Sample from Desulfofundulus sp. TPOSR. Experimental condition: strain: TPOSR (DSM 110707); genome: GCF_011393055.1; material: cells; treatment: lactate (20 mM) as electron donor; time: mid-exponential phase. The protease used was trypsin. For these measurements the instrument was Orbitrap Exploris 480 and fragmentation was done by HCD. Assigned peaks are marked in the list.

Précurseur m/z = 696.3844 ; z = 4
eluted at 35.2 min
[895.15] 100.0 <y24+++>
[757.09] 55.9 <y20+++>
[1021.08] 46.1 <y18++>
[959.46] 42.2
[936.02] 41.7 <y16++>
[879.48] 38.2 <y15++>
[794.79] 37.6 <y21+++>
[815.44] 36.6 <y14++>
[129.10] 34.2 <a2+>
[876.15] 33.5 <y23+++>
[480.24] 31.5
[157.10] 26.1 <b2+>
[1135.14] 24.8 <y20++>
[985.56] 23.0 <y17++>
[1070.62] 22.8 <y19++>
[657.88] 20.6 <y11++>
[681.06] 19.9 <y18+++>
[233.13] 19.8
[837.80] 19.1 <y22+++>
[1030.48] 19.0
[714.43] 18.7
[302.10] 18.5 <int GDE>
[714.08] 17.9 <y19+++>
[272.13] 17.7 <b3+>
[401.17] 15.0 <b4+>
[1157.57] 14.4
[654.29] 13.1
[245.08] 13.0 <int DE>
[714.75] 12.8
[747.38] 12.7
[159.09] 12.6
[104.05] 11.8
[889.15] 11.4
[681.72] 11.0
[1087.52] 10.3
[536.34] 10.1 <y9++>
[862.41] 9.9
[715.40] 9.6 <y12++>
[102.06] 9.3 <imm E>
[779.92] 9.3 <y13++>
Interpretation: VGDEIEVAVIKAEDNEGRLILSKER
ID confidence: 99%
Molecular formula: C119H204N34O42 | Mass error: +7.6 ppm | Intensity explained: 74% | Backbone bonds with an ion: 15 of 24 | Source protein: 4-hydroxy-3-methylbut-2-enyl diphosphate reductase (ispH, A0A1M6HHQ0) | Precursor neutral mass: 2781.508 Da